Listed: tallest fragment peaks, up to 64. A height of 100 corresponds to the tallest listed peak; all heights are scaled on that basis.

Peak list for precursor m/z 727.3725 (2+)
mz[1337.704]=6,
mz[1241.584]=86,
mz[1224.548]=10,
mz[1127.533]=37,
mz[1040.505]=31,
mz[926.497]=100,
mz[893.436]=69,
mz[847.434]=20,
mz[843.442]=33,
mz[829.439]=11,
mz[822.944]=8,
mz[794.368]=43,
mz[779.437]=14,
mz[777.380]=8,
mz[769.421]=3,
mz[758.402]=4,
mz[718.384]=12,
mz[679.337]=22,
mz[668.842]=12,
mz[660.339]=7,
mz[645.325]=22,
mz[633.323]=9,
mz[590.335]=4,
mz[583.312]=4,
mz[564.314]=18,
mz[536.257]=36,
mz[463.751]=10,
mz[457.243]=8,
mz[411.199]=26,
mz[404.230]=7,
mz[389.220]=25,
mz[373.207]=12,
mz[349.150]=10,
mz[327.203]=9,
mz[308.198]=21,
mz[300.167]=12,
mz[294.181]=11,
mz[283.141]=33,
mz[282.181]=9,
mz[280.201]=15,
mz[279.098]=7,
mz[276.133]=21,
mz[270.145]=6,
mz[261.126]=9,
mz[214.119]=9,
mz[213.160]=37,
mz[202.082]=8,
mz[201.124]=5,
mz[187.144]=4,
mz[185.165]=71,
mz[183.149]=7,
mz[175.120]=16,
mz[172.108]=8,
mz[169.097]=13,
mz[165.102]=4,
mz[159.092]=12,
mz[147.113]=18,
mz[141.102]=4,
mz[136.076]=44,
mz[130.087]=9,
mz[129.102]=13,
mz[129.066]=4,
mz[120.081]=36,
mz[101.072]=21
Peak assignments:
* 120.081 = immonium F
* 175.120 = y1
* 185.165 = a2
* 213.160 = b2
* 327.203 = b3
* 349.150 = int. NSF
* 564.314 = y4
* 679.337 = y5
* 794.368 = y6
* 893.436 = y7
* 1040.505 = y8
* 1127.533 = y9
* 1224.548 = y10-NH3
* 1241.584 = y10
Top candidate: IVNSFVN[Deamidated]DLFER
Match probability: 0.99
Modified residues: deamidation on N7
Mass error: +3.8 ppm
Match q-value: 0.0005
Order not shown by the fragments: I1-V2, L9-E11

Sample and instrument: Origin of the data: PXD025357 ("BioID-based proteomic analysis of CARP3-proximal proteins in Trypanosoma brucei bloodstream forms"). The sample derives from Trypanosoma brucei. The sample: material: cells; time: bloodstream form. Digestion protease: trypsin. Instrument = Q Exactive. Fragments with a clear isotope pattern were recalculated as singly charged ions.